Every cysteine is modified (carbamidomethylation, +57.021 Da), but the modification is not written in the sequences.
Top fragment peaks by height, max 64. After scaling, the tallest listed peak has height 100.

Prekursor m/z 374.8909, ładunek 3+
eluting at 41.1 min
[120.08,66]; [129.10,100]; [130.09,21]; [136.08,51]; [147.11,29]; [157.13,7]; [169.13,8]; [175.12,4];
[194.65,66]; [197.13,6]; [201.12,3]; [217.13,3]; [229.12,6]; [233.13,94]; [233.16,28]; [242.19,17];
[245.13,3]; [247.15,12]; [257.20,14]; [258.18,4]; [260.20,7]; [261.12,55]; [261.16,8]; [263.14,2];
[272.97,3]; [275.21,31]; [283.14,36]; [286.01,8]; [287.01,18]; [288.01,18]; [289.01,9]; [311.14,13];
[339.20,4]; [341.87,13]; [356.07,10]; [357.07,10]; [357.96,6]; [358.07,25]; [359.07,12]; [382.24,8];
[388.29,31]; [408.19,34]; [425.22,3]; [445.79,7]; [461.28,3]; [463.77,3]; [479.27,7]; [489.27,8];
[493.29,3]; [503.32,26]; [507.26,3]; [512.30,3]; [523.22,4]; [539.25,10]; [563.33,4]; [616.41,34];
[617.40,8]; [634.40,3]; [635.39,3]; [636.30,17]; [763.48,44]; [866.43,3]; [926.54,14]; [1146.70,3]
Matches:
* VPYFIDLKK: firm
Modifications: none
Cleavages seen: 8 of 8
Protein: Lysophosphatidylserine lipase ABHD12 (ABHD12, Q8N2K0)
Location: 108-116
Neutral mass: 1121.651 Da
Fragment ions: 120.08 [F immonium]; 129.10 [y1-H2O+]; 130.09 [y1-NH3+]; 136.08 [Y immonium]; 147.11 [y1+]; 169.13 [a2+]; 194.65 [y3++]; 197.13 [b2+]; 201.12 [internal-ID-CO]; 229.12 [internal-ID]; 233.13 [internal-PY-CO]; 233.16 [internal-FI-CO]; 242.19 [internal-LK]; 257.20 [y2-H2O+]; 258.18 [y2-NH3+]; 261.12 [internal-PY]; 261.16 [internal-FI]; 275.21 [y2+]; 283.14 [internal-YF-CO]; 311.14 [internal-YF]; 341.87 [y8+++]; 382.24 [y6++]; 388.29 [y3+]; 408.19 [internal-PYF]; 463.77 [y7++]; 479.27 [a4+]; 489.27 [internal-FIDL]; 503.32 [y4+]; 507.26 [b4+]; 512.30 [y8++]; 539.25 [internal-YFID]; 616.41 [y5+]; 636.30 [internal-PYFID]; 763.48 [y6+]; 926.54 [y7+]

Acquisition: Sample origin: Homo sapiens. Digestion enzyme: trypsin. Fragmentation was carried out by HCD.